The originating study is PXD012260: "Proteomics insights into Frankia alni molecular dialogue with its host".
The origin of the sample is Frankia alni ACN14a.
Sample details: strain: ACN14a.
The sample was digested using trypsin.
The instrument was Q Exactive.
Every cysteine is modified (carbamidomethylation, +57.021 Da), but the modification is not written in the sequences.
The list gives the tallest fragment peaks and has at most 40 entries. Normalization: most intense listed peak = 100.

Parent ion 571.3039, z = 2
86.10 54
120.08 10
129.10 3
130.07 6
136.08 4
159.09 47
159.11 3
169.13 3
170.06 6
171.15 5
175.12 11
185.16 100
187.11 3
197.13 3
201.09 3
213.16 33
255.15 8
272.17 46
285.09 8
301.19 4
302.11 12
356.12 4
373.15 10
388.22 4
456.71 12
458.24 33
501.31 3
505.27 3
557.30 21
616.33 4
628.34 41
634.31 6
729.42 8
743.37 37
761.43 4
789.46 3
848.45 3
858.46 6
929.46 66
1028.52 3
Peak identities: 185.16 [a2]; 86.10 [immonium L/I]; 159.09 [immonium W]; 272.17 [y2]; 628.34 [y6]; 743.37 [y7]; 458.24 [y4]; 213.16 [b2]; 557.30 [y5]; 456.71 [y8-NH3^2]; 302.11 [int. WD]; 175.12 [y1]; 373.15 [int. WDA]; 255.15 [y2-NH3]; 1028.52 [y9]
ID: LVWDAVGEPR
Confidence: 99%
Other candidates: nothing close
PTMs: none
Theoretical neutral mass: 1140.5928 Da
Error: +0.4 ppm
Explained intensity: 73%
Backbone bonds with an ion: 8 of 9
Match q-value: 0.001
Species: Frankia alni
Residues whose order the peaks leave open: G7-E8